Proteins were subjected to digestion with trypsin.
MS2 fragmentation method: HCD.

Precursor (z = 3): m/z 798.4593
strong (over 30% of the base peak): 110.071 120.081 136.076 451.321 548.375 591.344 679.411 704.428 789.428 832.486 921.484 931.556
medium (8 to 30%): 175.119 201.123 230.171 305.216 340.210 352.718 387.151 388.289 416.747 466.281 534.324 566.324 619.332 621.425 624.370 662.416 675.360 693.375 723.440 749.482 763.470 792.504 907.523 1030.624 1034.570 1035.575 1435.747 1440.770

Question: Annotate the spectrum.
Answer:
- 451.321: y1+
- 548.375: y2+
- 662.416: y3+
- 763.470: y4+
- 534.324: b3+
- 591.344: b4+
- 704.428: b5+
- 832.486: b6+
- 931.556: b7+
- 1030.624: b8+
- 387.151: int(VGDD)
- 305.216: intact tag

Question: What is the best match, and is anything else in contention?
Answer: [+304.2071]-ASAGIQVVGDDLTVTNPK[+304.2071]
Confidence: 0.99